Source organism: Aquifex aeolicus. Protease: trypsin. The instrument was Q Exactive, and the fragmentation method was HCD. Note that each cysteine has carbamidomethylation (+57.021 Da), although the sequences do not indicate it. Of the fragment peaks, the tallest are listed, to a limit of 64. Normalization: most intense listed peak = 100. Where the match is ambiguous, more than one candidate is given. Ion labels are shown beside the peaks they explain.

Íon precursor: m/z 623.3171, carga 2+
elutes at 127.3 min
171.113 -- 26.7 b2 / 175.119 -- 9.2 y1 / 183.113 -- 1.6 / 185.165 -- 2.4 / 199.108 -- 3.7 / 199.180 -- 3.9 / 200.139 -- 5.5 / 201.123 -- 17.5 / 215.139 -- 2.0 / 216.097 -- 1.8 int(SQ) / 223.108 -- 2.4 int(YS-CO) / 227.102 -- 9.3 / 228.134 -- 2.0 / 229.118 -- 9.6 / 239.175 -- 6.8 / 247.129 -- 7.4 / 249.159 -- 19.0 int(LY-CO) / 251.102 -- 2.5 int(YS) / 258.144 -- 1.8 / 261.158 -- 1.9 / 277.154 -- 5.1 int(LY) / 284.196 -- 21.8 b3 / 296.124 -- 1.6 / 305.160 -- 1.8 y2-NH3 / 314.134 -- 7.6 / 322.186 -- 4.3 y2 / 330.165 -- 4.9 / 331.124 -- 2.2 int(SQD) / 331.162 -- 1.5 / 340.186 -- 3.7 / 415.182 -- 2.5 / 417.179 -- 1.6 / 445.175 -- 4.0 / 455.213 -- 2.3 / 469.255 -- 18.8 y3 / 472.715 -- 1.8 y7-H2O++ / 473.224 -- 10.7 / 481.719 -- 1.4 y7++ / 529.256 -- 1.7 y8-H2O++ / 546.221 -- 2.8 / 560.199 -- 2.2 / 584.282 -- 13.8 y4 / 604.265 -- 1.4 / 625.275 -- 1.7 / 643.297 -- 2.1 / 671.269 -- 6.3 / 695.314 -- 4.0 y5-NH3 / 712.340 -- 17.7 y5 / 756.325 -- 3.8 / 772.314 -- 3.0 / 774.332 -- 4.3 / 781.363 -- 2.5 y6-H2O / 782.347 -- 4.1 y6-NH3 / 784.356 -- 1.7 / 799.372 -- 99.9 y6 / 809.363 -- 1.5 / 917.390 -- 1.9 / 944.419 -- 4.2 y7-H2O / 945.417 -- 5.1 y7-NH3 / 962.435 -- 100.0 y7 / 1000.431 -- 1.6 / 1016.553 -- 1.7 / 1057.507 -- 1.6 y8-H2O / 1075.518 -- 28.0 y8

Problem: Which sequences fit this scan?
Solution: GLLYSQDFFR [0.99]
Another precursor seems to contribute: DITPTDMPELD (2+), giving b2 at 229.12 | y2 at 247.13 | b3 at 330.17 | y4 at 473.22 | y5 at 604.27 | b6 at 643.30 | b7 at 774.33 | y8 at 917.39 | b9 at 1000.43